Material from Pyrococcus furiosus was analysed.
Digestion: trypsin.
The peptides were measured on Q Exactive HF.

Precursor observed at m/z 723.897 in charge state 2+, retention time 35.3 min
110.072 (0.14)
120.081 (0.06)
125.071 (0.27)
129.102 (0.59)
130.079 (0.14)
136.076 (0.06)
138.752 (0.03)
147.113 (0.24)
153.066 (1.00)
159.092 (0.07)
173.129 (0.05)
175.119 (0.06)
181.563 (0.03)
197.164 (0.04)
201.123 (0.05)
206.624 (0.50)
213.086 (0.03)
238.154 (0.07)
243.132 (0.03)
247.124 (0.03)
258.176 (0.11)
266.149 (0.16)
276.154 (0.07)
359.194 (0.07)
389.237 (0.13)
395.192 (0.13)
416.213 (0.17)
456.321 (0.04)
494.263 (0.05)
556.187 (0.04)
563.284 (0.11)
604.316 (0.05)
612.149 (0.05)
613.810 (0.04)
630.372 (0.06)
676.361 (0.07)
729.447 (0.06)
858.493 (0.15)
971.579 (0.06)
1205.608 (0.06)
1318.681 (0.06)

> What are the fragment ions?
120.08 immonium F, 129.10 y1-18, 147.11 y1, 359.19 y3, 416.21 y4, 563.28 y5, 676.36 y6, 1205.61 y11, 1318.68 y12

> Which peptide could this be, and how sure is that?
KLDSDVIIFGPDK [0.99]

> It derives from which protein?
Quinolinate synthase (nadA, Q8TZL3), residues 139 to 151.

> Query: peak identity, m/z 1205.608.
That's y11 at m/z 1205.608, in other words the last 11 residues (DSDVIIFGPDK), charge 1+.

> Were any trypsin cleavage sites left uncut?
Number missed: 1, directly after K1.